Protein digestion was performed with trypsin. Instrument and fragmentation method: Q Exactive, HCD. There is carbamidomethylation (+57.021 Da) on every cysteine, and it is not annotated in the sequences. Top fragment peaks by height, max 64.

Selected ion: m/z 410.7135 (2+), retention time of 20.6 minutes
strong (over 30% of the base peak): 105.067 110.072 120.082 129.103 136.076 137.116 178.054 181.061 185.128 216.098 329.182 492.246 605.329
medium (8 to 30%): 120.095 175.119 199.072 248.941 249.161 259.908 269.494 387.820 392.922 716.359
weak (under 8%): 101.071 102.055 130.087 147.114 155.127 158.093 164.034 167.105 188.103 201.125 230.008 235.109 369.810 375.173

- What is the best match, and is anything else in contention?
  * SQIYGSR[+10.0083] (95%)

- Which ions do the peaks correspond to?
  * 185.13 = y1
* 605.33 = y5
* 216.10 = b2
* 329.18 = b3
* 492.25 = b4
* 716.36 = y6-NH3
* 199.07 = b2-NH3
* 188.10 = a2
* 101.07 = Imm-Q
* 136.08 = Imm-Y